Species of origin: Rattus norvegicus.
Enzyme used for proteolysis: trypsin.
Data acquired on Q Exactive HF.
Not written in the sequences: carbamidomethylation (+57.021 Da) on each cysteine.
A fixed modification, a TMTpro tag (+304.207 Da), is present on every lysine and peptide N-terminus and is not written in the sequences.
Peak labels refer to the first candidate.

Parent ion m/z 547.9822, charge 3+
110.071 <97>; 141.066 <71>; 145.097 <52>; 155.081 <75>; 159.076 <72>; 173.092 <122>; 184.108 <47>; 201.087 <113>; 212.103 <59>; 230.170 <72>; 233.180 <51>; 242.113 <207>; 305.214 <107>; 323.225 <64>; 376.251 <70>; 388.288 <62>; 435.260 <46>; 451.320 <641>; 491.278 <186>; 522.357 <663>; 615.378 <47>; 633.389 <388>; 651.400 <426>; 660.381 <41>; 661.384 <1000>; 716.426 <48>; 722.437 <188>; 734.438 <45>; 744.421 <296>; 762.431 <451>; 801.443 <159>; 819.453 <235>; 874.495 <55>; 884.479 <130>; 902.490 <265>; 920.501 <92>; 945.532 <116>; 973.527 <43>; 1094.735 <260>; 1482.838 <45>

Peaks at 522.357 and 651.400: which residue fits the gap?
The gap is 129.043, which matches glutamate (E), residue mass 129.043.

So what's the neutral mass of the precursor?
Computed: 1640.925 Da. Method: (m/z − 1.00728) × 3.

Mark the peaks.
451.320 y(1) +K, 522.357 y(2) +A, 651.400 y(3) +E, 722.437 y(4) +A, 376.251 b(1) +A, 491.278 b(2) +D, 661.384 b(4) +GL, 762.431 b(5) +T, 819.453 b(6) +G, 920.501 b(7) +T, 633.389 y(3)-H2O, 744.421 b(5)-H2O, 801.443 b(6)-H2O, 902.490 b(7)-H2O, 973.527 b(8)-H2O, 734.438 a(5), 141.066 internal TG-H2O, 145.097 internal TA-CO, 155.081 internal TA-H2O, 159.076 internal TG, 173.092 internal TA, 201.087 internal AE, 305.214 whole tag

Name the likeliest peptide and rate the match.
ADGLTGTAEAK - firm

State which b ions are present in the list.
b1, b2, b4, b5, b6 and b7.

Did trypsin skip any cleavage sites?
No, none.

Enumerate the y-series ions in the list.
y1, y2, y3 and y4.